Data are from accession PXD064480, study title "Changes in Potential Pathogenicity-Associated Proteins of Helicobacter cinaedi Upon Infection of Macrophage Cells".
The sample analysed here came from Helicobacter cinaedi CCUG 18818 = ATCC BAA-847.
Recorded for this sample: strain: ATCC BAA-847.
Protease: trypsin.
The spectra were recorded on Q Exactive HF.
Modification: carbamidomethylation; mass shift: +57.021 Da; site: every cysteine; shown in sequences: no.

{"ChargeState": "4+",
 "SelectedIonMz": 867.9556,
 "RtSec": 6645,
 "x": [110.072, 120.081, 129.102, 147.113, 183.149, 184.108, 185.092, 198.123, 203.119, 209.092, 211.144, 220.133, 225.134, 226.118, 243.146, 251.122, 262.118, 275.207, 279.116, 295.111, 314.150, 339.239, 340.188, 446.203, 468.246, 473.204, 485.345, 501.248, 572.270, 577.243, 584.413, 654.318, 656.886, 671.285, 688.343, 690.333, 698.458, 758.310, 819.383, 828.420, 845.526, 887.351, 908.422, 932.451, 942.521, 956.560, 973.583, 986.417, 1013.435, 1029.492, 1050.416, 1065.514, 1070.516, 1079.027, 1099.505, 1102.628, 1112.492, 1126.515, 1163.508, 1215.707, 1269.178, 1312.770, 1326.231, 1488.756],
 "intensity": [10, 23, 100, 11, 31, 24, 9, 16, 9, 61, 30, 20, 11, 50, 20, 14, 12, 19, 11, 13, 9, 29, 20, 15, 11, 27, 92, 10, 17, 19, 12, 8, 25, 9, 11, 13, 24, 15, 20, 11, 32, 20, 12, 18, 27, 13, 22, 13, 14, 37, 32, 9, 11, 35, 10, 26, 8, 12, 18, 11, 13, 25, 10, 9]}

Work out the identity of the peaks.
y(1) +K 147.11 | y(2) +K 275.21 | y(4) +PL 485.35 | y(5) +V 584.41 | y(6) +N 698.46 | y(7) +F 845.53 | y(8) +Q 973.58 | y(9) +E 1102.63 | y(10) +L 1215.71 | y(11) +P 1312.77 | y(11) 2+ 656.89 | y(16) 2+ 942.52 | y(22) 2+ 1269.18 | b(2) +NK 243.15 | b(6) 688.34 | b(7) +M 819.38 | b(18) 2+ 1029.49 | b(19) 2+ +V 1079.03 | y(1)-H2O 129.10 | y(8)-NH3 956.56 | b(2)-H2O 225.13 | b(2)-NH3 226.12 | b(19)-NH3 2+ 1070.52 | int PL-CO 183.15 | int PS 185.09 | int PL 211.14 | int FN 262.12 | int PLK 339.24 | int PLE 340.19 | int PSFN 446.20 | int PLEQ 468.25 | int PPYD 473.20 | int PPYDV 572.27 | int PSFNM 577.24 | int PSFNMI 690.33 | imm. H 110.07 | imm. F 120.08

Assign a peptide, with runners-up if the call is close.
NKPSFNMILTTSNHPPYDVPLEQFNVPLKK
Posterior probability: 99%

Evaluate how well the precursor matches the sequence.
Calculated m/z: 867.9551; error: +0.6 ppm.

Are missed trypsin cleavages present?
After K29; 1 in total.

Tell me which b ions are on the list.
b2, b6, b7, b18 and b19.

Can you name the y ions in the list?
y1, y2, y4, y5, y6, y7, y8, y9, y10, y11, y16 and y22.